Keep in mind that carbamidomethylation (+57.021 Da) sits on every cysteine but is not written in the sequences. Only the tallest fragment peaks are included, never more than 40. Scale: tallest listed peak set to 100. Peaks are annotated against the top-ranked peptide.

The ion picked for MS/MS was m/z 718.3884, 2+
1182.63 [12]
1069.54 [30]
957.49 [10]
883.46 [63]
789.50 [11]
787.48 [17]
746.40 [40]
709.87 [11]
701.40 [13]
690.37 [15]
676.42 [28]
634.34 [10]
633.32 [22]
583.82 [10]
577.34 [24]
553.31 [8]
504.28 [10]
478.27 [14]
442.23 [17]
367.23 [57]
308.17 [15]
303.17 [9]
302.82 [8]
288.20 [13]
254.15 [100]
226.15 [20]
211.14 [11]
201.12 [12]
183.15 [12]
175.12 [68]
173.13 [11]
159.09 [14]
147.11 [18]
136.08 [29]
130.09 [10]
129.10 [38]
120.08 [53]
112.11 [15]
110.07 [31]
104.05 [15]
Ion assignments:
175.12	y1 +R
504.28	y4 +ITD
633.32	y5 +E
746.40	y6 +L
883.46	y7 +H
442.23	y7^2+
1069.54	y8 +W
1182.63	y9 +L
254.15	b2 +[+26.0157]-IN
367.23	b3 +L
553.31	b4 +W
690.37	b5 +H
112.11	a1
226.15	a2
709.87	precursor-NH3^2+
110.07	imm H
159.09	imm W
Putative IDs:
* [+26.0157]-INLWHLEITDR (confidence 90%)
Calculated mass: 1434.7619 Da; Cleavages seen: 7 of 10; Measured neutral mass: 1434.762 Da

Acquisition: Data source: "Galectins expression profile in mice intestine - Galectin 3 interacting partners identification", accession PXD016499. Species of origin: Mus musculus. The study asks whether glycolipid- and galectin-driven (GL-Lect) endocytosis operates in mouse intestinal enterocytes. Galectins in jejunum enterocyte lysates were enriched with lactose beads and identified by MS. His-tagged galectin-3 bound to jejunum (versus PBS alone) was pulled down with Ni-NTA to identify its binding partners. Sample conditions: strain: C57BL/6; material: jejunum enterocytes. Digestion was done with trypsin. Method used for fragmentation: HCD.